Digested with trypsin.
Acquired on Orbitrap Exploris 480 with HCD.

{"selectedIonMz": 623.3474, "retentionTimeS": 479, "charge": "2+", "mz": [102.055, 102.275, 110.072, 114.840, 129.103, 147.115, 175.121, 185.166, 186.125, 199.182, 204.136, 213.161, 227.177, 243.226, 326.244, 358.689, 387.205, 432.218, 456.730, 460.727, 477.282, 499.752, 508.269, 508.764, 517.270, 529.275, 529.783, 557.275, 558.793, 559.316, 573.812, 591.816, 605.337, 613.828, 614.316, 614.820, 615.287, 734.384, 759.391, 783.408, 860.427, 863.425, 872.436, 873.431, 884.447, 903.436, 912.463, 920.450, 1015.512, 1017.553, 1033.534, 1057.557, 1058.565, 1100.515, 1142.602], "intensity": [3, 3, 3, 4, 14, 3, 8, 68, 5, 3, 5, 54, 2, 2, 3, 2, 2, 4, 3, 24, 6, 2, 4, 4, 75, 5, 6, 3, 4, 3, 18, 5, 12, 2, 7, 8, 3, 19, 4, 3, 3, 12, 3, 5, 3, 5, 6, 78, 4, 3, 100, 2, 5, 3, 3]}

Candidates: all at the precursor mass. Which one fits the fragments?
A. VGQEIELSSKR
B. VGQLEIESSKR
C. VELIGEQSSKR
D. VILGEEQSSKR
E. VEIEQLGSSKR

D, i.e. VILGEEQSSKR.

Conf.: 99%
Annotated peaks: 102.055 is imm E, 175.121 is y1, 185.166 is a2, 199.182 is int(IL-CO), 213.161 is b2, 227.177 is int(IL), 326.244 is b3, 358.689 is y6-H2O^2, 432.218 is y7^2, 460.727 is y8^2, 477.282 is y4, 508.269 is y9-H2O^2, 517.270 is y9^2, 573.812 is y10^2, 605.337 is y5, 734.384 is y6, 863.425 is y7, 920.450 is y8, 1033.534 is y9